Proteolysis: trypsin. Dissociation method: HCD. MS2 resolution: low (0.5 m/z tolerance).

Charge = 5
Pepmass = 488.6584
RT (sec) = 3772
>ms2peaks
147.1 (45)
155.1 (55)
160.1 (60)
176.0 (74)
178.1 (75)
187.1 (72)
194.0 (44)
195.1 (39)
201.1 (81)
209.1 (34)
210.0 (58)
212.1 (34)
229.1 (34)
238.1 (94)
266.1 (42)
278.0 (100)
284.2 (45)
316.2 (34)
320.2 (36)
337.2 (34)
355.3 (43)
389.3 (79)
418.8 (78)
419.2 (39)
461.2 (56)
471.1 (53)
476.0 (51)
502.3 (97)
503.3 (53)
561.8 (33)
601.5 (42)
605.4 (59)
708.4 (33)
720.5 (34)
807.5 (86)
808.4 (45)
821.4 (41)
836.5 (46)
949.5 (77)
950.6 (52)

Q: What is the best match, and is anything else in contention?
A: KAVGHLDDLPGTLSDLSDLHAHK (very high, 99%)

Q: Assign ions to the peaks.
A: y1 = 147.1; y2 = 284.2; y3 = 355.3; b8++ = 418.8; y5 = 605.4; y6 = 720.5; y7 = 807.5; y7 isotope = 808.4; b8 = 836.5; b9 = 949.5; b9 isotope = 950.6

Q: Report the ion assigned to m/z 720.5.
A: m/z 720.5 is assigned as y6, that is, the last 6 residues (DLHAHK), charge 1+.

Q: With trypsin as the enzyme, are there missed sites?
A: The count is 1, after K1.

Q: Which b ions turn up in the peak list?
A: b8 and b9.

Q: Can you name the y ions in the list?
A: y1, y2, y3, y5, y6 and y7.